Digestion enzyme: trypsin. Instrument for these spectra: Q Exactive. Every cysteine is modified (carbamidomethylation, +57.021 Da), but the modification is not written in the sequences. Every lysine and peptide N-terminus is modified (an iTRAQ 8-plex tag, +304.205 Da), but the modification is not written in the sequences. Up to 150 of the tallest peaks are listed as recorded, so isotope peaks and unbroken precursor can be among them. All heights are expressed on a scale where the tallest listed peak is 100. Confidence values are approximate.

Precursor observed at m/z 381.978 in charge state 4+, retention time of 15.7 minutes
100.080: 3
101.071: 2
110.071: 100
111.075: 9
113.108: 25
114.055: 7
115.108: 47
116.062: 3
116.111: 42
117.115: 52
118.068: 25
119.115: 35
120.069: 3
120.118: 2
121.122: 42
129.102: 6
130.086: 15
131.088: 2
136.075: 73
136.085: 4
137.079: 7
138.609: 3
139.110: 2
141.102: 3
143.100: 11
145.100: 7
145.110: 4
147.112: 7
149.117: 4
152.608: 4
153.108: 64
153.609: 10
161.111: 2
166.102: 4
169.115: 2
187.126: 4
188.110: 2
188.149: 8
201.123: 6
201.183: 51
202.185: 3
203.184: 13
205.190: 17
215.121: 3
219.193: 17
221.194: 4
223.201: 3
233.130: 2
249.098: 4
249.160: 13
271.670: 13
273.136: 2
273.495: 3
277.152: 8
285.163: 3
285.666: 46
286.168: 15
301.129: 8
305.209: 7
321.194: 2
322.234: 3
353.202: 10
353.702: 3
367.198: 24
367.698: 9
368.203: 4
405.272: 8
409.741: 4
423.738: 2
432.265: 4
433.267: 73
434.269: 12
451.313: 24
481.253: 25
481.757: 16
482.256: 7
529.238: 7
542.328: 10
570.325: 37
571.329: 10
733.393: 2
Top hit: QHYIDLK
Probability: 0.98
Calculated monoisotopic mass: 1523.8921 Da
Share of listed intensity explained: 67%
Cleavages seen: 6 of 6
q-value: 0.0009
Peak annotations:
110.071 → H immonium
136.075 → Y immonium
433.267 → b1
117.115 → reporter ion
115.108 → reporter ion
285.666 → b2^2
116.111 → reporter ion
121.122 → reporter ion
570.325 → b2
119.115 → reporter ion
113.108 → reporter ion
481.253 → b5^2
367.198 → b3^2
451.313 → y1
481.757 → b5^2+i
286.168 → b2^2+i
434.269 → b1+i
542.328 → a2
571.329 → b2+i
367.698 → b3^2+i
111.075 → H immonium+i
301.129 → int. HY
277.152 → b2-NH3^2
405.272 → a1
137.079 → Y immonium+i
305.209 → intact tag
529.238 → int. HYID
482.256 → b5^2+2i
368.203 → b3^2+2i
733.393 → b3
101.071 → Q immonium
120.118 → reporter ion
423.738 → b4^2